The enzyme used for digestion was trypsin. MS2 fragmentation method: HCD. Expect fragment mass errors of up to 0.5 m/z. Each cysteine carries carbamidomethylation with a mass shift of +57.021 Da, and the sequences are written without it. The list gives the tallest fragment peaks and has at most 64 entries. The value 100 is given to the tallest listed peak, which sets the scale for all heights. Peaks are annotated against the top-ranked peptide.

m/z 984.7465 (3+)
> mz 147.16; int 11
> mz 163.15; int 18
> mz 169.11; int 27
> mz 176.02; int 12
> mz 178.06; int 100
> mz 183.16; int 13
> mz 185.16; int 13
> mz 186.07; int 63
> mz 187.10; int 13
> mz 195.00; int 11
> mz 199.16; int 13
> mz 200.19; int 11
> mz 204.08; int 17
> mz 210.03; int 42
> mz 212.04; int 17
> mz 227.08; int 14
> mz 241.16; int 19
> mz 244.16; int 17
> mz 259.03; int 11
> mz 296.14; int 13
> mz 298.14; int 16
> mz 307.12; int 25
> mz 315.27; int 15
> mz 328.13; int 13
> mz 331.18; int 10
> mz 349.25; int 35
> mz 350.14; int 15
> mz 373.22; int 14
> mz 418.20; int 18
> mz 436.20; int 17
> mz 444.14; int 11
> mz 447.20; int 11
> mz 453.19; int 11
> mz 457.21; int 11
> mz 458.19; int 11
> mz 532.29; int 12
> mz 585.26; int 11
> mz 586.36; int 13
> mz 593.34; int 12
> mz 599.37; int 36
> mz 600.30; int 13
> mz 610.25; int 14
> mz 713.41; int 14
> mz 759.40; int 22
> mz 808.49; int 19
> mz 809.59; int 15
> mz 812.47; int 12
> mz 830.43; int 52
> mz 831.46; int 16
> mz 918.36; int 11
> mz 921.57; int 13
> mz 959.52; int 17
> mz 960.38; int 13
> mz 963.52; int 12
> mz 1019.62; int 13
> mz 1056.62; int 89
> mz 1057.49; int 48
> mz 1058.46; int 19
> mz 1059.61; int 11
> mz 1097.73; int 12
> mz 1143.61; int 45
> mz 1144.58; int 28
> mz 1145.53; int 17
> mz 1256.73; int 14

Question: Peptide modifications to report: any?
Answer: Negative.

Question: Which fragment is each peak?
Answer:
147.16 → y1
307.12 → y2
436.20 → y3
599.37 → y4
759.40 → y5
830.43 → y6
959.52 → y7
1056.62 → y8
1143.61 → y9
1256.73 → y10
186.07 → b2
349.25 → b3
1097.73 → b20++
418.20 → y3-H2O
812.47 → y6-H2O
169.11 → b2-NH3
331.18 → b3-H2O
532.29 → b5-NH3
600.30 → y4 M+1
831.46 → y6 M+1
960.38 → y7 M+1
1057.49 → y8 M+1
1144.58 → y9 M+1

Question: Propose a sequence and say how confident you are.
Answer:
#1 GQYLSMDTEVEEENALSPEACYECK (99%)